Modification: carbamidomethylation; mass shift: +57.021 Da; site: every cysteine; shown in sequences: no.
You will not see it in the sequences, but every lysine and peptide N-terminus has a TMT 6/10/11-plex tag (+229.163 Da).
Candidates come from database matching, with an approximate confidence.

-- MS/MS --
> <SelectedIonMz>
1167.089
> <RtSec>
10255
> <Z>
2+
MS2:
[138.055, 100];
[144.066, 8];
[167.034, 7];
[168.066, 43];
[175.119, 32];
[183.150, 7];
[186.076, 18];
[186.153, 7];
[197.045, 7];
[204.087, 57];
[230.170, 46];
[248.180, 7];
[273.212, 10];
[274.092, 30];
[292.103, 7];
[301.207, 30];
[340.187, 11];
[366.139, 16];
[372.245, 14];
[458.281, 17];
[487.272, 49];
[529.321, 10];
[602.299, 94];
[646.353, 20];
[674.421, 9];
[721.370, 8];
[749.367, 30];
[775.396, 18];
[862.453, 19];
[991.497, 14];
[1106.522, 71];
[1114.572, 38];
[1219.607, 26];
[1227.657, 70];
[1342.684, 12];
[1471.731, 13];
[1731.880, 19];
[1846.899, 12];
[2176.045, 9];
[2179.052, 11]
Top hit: AADDFLEDLPLEETGAIER
Posterior probability: 99%
Modifications: only the fixed ones
Elemental formula: C99[13C]4H162N23[15N]O37
Bond coverage: 12 of 18
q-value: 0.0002
Taxon: Homo sapiens
Neutral mass: 2332.163 Da
Order not fixed by the main ion series: P10-E12, T14-E18
Ions assigned:
ion	m/z
b4	602.299
b8	1106.522
y11	1227.657
b3	487.272
cleaved tag	230.170
y10	1114.572
y1	175.119
b1	301.207
b5	749.367
b9	1219.607
y6	646.353
b6	862.453
y15	1731.880
y7	775.396
b2	372.245
b7	991.497
y13	1471.731
y12	1342.684
y16	1846.899
int. PLE	340.187
a1	273.212
a5	721.370

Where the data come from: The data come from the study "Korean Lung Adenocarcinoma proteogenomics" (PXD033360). Organism of origin: Homo sapiens. Sample conditions: material: lung tissue; clinical group: never-smoker lung adenocarcinoma without EGFR or ALK alteration; extract: tryptic peptides, high-pH reversed-phase fraction, global proteome; fraction: 3. The digest was prepared with trypsin. Peptides were fragmented with HCD and the spectra were recorded on Q Exactive.